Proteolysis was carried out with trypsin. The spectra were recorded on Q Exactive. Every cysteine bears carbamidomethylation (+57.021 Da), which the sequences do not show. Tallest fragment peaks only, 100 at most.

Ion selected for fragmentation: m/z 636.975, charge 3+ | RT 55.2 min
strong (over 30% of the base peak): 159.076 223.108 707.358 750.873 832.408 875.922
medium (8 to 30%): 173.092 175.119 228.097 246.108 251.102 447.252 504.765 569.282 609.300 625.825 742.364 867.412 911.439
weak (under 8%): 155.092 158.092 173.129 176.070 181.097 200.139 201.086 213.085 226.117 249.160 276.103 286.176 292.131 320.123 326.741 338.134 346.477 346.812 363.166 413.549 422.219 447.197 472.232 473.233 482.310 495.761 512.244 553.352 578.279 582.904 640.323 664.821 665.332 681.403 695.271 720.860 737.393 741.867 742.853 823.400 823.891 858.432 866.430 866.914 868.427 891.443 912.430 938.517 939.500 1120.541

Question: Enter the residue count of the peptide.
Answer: 16 residues long.

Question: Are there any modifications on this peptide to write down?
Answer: No modification to report.

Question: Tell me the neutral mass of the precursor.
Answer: Multiplying (m/z − 1.00728) by 3 gives a neutral mass of 1907.903 Da.

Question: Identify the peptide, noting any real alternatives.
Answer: SASYSYLEDRKPYSSR [very high]

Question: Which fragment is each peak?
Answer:
ion	m/z
y1	175.119
y4	512.244
y5	609.300
y6	737.393
y7++	447.252
y8++	504.765
y9++	569.282
y10++	625.825
y11++	707.358
y12++	750.873
y13++	832.408
y14++	875.922
y15++	911.439
b2	159.076
b3	246.108
y1-NH3	158.092
y8-H2O++	495.761
y9-NH3	1120.541
y12-H2O++	741.867
y12-NH3++	742.364
y13-H2O++	823.400
y13-NH3++	823.891
y14-H2O++	866.914
y14-NH3++	867.412
b3-H2O	228.097
int SY-CO	223.108
int SY	251.102
int SYS-H2O	320.123
int SYS	338.134